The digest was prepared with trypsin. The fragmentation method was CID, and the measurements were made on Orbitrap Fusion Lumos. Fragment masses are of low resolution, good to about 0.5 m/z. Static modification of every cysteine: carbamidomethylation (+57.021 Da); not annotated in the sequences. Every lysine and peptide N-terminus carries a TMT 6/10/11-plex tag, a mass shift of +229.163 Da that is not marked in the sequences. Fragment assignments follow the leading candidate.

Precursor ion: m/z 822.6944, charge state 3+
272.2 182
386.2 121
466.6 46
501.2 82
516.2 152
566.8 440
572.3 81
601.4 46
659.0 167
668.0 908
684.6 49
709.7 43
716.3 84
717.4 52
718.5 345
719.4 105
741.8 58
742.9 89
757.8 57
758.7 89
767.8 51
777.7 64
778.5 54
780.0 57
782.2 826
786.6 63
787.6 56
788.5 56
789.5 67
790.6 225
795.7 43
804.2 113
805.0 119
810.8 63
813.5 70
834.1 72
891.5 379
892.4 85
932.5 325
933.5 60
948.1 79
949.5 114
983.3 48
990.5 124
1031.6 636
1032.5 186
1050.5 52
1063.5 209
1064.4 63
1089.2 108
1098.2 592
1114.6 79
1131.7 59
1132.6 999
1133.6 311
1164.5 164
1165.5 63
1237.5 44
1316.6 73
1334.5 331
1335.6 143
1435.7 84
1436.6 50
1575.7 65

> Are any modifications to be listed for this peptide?
Yes. Modification list: oxidation on M15.

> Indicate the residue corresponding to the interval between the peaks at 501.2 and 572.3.
The peaks are 71.1 apart, matching alanine (A) with residue mass 71.0.

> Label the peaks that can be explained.
y2 272.2; y3 386.2; y4 501.2; b8^2 or y10-H2O^2 566.8; y5 572.3; b3 601.4; b10^2 or y12-H2O^2 659.0; y12^2 668.0; b4 716.3; y13^2 718.5; y14^2 767.8; b12^2 788.5; y8 891.5; y8 13C 892.4; b6 932.5; b15^2 948.1; y9 990.5; b7 1031.6; b7 13C 1032.5; b18-H2O^2 1089.2; b18^2 1098.2; b8-H2O 1114.6; b8 1132.6; b8 13C 1133.6; y11 1237.5; y12 1334.5; y12 13C 1335.6; y13 1435.7; y13 13C 1436.6; b12 1575.7

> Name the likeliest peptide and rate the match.
NQEDSEVTPSCVGDM[Oxidation]ADNPR
Chance of being right: 99%

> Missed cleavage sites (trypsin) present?
No, none.

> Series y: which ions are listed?
y2, y3, y4, y5, y8, y9, y11, y12, y13 and y14.

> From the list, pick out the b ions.
b3, b4, b6, b7, b8, b12, b15 and b18.

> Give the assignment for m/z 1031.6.
m/z 1031.6 represents b7, namely the first 7 residues (NQEDSEV), charge 1+.